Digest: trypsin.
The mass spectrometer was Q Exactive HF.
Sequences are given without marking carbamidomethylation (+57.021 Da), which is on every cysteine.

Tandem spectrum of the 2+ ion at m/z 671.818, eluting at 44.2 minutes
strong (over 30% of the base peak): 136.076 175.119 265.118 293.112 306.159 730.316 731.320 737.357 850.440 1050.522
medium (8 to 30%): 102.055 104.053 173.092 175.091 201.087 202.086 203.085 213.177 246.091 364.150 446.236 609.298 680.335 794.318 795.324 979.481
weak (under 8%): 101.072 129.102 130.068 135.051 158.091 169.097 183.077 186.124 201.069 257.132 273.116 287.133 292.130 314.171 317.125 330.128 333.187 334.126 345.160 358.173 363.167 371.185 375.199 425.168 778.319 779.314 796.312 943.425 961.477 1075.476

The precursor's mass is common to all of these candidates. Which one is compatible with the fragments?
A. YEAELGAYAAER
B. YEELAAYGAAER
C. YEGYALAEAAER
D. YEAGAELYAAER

Best fit: A
The number of matched b and y ions is 11 for A, 6 for B, 5 for C and 8 for D.

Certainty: confident
Labelled peaks: imm(E) (102.055), imm(Y) (136.076), y1-NH3 (158.091), int. EA-CO (173.092), y1 (175.119), int. EA-H2O (183.077), int. EA (201.087), a2 (265.118), y2-NH3 (287.133), int. GAY (292.130), b2 (293.112), int. AEL (314.171), int. EAE (330.128), y3-NH3 (358.173), int. GAYA (363.167), b3 (364.150), y3 (375.199), y4 (446.236), y5 (609.298), y6 (680.335), y7 (737.357), y8 (850.440), y9-H2O (961.477), y9 (979.481), y10 (1050.522)